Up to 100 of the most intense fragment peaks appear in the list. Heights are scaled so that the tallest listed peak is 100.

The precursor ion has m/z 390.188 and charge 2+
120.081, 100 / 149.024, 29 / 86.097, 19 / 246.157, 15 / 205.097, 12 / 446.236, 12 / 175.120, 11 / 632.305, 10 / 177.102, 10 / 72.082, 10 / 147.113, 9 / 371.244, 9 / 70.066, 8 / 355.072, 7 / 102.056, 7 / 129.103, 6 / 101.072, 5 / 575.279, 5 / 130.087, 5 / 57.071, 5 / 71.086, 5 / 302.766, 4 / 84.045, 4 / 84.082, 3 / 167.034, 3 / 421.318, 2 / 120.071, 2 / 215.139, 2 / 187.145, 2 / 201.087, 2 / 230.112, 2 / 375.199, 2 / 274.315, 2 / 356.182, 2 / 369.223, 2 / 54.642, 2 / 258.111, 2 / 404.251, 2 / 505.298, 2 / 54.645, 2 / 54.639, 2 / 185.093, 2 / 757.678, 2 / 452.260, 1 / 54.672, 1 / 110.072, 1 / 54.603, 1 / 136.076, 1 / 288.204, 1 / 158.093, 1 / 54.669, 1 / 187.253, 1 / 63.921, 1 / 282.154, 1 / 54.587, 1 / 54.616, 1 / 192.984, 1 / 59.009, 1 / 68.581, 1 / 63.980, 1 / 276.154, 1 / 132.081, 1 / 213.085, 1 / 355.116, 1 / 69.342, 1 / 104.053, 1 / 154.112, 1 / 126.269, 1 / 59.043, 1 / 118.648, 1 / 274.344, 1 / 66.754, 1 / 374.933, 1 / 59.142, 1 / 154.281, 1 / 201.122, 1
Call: FGEAEAR
How sure: 0.99
Modified residues: none | Chemical formula: C33H50N10O12 | Calculated mass: 778.3610 Da | Bonds covered: 6 of 6 | Observed mass: 778.361 Da
Peak assignments:
Imm-E-H2O: 84.045
Imm-E: 102.056
Imm-F: 120.081
y1-NH3: 158.093
y1: 175.120
a2: 177.102
int. EA: 201.087
b2: 205.097
y2: 246.157
y3: 375.199
y4: 446.236
y5: 575.279
y6: 632.305

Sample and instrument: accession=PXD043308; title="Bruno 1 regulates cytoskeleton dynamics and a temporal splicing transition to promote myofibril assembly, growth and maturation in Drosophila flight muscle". Biological source: Drosophila melanogaster. Sample details: material: flight muscle. Enzyme: trypsin. Run on Q Exactive HF, fragmented with HCD.